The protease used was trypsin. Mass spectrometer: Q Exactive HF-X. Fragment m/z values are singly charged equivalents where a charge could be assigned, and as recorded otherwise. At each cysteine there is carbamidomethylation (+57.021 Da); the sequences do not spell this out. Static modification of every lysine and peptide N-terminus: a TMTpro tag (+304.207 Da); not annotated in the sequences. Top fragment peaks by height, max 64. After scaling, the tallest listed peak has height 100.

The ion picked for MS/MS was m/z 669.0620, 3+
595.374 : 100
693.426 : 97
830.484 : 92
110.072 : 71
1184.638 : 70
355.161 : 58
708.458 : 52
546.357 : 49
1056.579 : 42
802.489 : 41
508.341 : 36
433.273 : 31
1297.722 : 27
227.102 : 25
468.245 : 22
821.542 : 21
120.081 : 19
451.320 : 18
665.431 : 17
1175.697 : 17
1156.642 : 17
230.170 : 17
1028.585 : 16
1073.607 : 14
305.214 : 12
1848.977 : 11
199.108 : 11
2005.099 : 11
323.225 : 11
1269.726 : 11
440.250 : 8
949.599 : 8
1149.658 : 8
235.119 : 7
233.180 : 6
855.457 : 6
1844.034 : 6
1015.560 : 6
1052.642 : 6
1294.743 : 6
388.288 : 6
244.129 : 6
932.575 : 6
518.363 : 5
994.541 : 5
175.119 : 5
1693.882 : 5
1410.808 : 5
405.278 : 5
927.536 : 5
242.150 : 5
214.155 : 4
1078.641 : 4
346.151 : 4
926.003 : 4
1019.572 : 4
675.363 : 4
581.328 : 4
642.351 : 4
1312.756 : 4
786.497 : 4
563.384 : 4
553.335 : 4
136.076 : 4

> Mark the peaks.
y3 = 595.374; b3 = 693.426; b4 = 830.484; immonium H = 110.072; b7 = 1184.638; internal PEQ = 355.161; y4 = 708.458; b2 = 546.357; b6 = 1056.579; a4 = 802.489; y2 = 508.341; b1 = 433.273; b8 = 1297.722; internal PE = 227.102; internal PEQL = 468.245; y5 = 821.542; immonium F = 120.081; y1 = 451.320; a3 = 665.431; y8 = 1175.697; a7 = 1156.642; a6 = 1028.585; whole tag = 305.214; internal PE-CO = 199.108; a8 = 1269.726; y6 = 949.599; internal HP = 235.119; y9-H2O = 1294.743; y6-NH3 = 932.575; a2 = 518.363; b9 = 1410.808; a1 = 405.278; b5 = 927.536; internal QL = 242.150; internal QL-CO = 214.155; y7 = 1078.641; internal PEQLI = 581.328; y9 = 1312.756

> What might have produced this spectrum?
QLFHPEQLISGK
Match probability: 0.99

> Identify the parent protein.
Tubulin alpha chain (LOC103065305, A0A9F2KV89), residues 85 to 96.

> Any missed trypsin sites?
There are none.